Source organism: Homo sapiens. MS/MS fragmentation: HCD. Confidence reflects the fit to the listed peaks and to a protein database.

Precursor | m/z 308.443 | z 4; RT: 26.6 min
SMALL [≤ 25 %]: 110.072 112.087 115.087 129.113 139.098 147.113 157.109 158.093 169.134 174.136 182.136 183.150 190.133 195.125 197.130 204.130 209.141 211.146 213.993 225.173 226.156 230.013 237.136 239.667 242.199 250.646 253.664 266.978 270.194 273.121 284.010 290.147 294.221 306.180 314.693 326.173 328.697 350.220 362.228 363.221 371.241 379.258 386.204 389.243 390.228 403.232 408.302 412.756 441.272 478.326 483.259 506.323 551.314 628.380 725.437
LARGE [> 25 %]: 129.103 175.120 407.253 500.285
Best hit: RIHVPKPLDR
Probability: 99%
Formula: C55H95N19O13 | Protein: Protein O-glucosyltransferase 3 (POGLUT3, Q7Z4H8) | Observed mass: 1229.743 Da | Order not shown by the fragments: R1-I2
Fragment annotation: {"175.120": "y1", "290.147": "y2", "403.232": "y3", "500.285": "y4", "250.646": "y4++", "628.380": "y5", "314.693": "y5++", "725.437": "y6", "363.221": "y6++", "412.756": "y7++", "270.194": "b2", "407.253": "b3", "204.130": "b3++", "506.323": "b4", "253.664": "b4++", "157.109": "y1-H2O", "158.093": "y1-NH3", "273.121": "y2-NH3", "386.204": "y3-NH3", "483.259": "y4-NH3", "306.180": "y5-NH3++", "389.243": "b3-H2O", "390.228": "b3-NH3", "195.125": "b3-H2O++", "129.113": "a1", "242.199": "a2", "379.258": "a3", "478.326": "a4", "169.134": "int(VP-CO)", "183.150": "int(PL-CO)", "197.130": "int(VP)", "209.141": "int(HV-CO)", "211.146": "int(PL)", "226.156": "int(PK)", "237.136": "int(HV)", "326.173": "int(PLD)", "350.220": "int(IHV)", "110.072": "Imm-H", "112.087": "Imm-R-NH3"}